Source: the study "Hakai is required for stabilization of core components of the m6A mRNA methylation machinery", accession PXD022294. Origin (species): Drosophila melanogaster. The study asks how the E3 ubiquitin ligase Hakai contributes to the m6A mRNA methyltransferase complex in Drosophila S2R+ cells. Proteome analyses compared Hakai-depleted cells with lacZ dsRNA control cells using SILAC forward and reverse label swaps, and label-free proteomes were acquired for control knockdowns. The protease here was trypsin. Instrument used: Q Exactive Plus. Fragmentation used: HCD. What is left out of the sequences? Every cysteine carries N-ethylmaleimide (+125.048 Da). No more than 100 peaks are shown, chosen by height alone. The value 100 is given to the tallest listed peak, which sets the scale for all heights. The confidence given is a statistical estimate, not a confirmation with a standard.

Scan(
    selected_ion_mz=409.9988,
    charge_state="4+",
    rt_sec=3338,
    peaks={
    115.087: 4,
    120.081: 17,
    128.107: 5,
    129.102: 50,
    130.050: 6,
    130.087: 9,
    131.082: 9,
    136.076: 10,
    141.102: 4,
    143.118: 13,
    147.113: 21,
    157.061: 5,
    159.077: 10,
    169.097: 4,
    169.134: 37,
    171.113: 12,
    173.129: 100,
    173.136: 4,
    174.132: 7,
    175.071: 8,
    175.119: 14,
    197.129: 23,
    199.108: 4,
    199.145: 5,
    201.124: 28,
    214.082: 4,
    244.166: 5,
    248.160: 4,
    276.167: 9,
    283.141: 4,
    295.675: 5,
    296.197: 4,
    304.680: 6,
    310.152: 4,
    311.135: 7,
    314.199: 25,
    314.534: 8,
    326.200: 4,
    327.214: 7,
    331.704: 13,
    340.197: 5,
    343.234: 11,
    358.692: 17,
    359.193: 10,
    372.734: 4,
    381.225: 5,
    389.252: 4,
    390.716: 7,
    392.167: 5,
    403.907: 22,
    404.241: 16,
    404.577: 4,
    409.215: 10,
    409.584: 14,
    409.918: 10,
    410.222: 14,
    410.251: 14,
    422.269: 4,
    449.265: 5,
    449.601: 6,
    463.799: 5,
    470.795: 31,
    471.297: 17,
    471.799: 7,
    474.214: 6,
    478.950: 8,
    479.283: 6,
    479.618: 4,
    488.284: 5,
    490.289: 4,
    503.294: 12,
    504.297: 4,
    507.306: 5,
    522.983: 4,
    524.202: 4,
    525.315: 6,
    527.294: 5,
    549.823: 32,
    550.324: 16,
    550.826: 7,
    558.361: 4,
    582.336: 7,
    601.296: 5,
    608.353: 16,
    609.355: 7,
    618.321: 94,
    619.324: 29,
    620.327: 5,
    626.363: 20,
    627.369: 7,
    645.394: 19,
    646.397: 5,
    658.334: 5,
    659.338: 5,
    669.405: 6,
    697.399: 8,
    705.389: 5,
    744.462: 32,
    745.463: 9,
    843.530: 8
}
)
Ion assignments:
m/z 147.113: y1 +K
m/z 343.234: y3 +PV
m/z 558.361: y5 +SK
m/z 645.394: y6 +S
m/z 744.462: y7 +V
m/z 372.734: y7^2
m/z 843.530: y8 +V
m/z 422.269: y8^2
m/z 470.795: y9^2 +P
m/z 314.199: y9^3
m/z 171.113: b2 +AV
m/z 327.214: b3 +R
m/z 525.315: b5 +PT
m/z 626.363: b6 +T
m/z 697.399: b7 +A
m/z 129.102: y1-H2O
m/z 130.087: y1-NH3
m/z 507.306: b5-H2O
m/z 608.353: b6-H2O
m/z 304.680: b6-H2O^2
m/z 340.197: b7-H2O^2
m/z 488.284: b10-NH3^2
m/z 143.118: a2
m/z 669.405: a7
m/z 296.197: internal-PVV
m/z 314.534: y9^3 iso1
m/z 471.297: y9^2 iso1
m/z 471.799: y9^2 iso2
m/z 609.355: b6-H2O iso1
m/z 627.369: b6 iso1
m/z 646.397: y6 iso1
m/z 745.463: y7 iso1
Best candidate: AVRPTTAPVVSSKPVK - 99%
Modified residues: none
Chemical formula: C73H129N21O21
Calculated mass: 1635.9672 Da
Intensity explained: 33%
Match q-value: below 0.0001
Source protein: Protein cup (cup, Q9VMA3)
Protein positions: 310-325
Species: Drosophila melanogaster
Measured neutral mass: 1635.966 Da
Order not fixed by the main ion series: A1-V2, P4-T5, S12-K13, P14-V15